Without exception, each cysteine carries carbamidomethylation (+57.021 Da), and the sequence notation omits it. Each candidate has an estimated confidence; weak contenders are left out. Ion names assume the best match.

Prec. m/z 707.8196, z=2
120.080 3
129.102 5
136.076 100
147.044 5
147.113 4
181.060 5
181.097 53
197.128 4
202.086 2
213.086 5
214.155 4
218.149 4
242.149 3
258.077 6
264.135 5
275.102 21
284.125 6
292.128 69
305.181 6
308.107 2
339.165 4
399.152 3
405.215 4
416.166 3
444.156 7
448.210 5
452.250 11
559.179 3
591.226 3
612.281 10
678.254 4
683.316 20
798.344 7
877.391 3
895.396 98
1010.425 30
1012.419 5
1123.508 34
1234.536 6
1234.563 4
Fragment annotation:
  147.113 y1 +K
  218.149 y2 +A
  305.181 y3 +S
  452.250 y4 +F
  612.281 y5 +C
  683.316 y6 +A
  798.344 y7 +D
  895.396 y8 +P
  1010.425 y9 +D
  1123.508 y10 +I
  292.128 b2 +YQ
  405.215 b3 +I
  129.102 y1-H2O
  877.391 y8-H2O
  1234.536 y11-NH3
  275.102 b2-NH3
  264.135 a2
  213.086 internal DP
  214.155 internal QI-CO
  242.149 internal QI
  284.125 internal PDA
  308.107 internal CF
  399.152 internal DPDA
  444.156 internal PDAC
  591.226 internal PDACF
  678.254 internal PDACFS
  120.080 imm F
  136.076 imm Y
Peptide: YQIDPDACFSAK, very high, 99%
Modifications: only the fixed ones
Mass error: +0.8 ppm
Explained intensity: 83%
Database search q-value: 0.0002
Residues the ladder does not order: Y1-Q2

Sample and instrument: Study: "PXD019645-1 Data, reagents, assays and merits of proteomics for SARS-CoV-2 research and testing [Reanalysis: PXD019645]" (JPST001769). Enzymatic digestion was performed using trypsin. The measurements were made on Orbitrap Fusion Lumos.